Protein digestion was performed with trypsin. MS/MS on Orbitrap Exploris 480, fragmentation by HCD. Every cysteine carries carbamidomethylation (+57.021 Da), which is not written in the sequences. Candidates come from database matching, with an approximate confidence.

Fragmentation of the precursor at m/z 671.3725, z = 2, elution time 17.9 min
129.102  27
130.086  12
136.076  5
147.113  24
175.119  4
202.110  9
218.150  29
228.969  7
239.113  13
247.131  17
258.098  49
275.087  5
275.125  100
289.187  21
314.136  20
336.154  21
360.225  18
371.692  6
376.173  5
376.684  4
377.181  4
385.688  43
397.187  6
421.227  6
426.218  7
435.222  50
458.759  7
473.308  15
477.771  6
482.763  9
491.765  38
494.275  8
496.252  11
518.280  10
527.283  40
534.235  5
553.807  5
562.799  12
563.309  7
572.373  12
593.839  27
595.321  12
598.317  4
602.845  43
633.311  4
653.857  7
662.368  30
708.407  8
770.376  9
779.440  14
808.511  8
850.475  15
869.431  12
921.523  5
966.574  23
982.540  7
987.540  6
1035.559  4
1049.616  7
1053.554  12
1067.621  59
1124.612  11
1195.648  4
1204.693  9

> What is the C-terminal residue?
Lysine, written K.

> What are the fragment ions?
275.125: b2 | 1067.621: y11 | 435.222: b8++ | 385.688: b7++ | 602.845: y12++ | 527.283: b10++ | 491.765: b9++ | 662.368: precursor-H2O++ | 218.150: y2 | 593.839: y12-H2O++ | 129.102: y1-H2O | 147.113: y1 | 966.574: y10 | 336.154: b6++ | 289.187: y3 | 360.225: y4 | 247.131: a2 | 473.308: y5 | 239.113: internal-HT | 130.086: y1-NH3 | 562.799: b11++ | 572.373: y6 | 1053.554: b10 | 869.431: b8 | 518.280: b10-H2O++ | 482.763: b9-H2O++ | 770.376: b7 | 1204.693: y12 | 808.511: y8 | 1049.616: y11-H2O | 426.218: b8-H2O++ | 397.187: internal-HTGT | 534.235: b5 | 376.173: b3 | 1195.648: b12 | 598.317: b12++ | 376.684: b7-H2O++ | 1035.559: b10-H2O

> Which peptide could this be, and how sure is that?
HHTGTHVVLAAAK, probability 0.99